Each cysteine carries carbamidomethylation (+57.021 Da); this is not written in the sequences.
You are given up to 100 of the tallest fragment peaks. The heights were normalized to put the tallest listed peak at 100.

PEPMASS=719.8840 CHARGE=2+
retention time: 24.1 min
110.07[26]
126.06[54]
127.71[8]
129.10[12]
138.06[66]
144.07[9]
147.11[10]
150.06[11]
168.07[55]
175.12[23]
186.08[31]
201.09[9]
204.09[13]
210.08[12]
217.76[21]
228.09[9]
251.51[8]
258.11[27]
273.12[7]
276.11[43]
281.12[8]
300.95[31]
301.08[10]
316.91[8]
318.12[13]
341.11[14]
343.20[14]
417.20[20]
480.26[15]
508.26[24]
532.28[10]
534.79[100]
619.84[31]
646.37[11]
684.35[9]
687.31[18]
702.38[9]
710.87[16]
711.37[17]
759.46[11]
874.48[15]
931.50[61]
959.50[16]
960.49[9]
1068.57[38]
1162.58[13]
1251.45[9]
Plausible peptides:
- AEGIHGDLSQQKR, secure
PTMs: none
Formula: C59H99N21O21
Theoretical neutral mass: 1437.7324 Da
Precursor error: +14.6 ppm
Intensity explained: 42%
Backbone bonds with an ion: 8 of 12
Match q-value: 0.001
Order taken from the database: A1-E2, S9-K12
Peak annotations: imm(H) (110.07) | y1 (175.12) | b2 (201.09) | b3 (258.11) | a5 (480.26) | b5 (508.26) | y9(2+) (534.79) | y11(2+) (619.84) | y5 (646.37) | precursor-H2O(2+) (710.87) | precursor-NH3(2+) (711.37) | y6 (759.46) | y7 (874.48) | y8 (931.50) | y9 (1068.57)

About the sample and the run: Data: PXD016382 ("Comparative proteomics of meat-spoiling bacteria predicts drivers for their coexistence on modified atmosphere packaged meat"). Experimental condition: material: bacterial cells; medium: meat simulation medium; time: exponential growth phase. The peptides come from proteins digested with trypsin. The mass spectrometer used was Q Exactive HF-X, with HCD as the fragmentation method.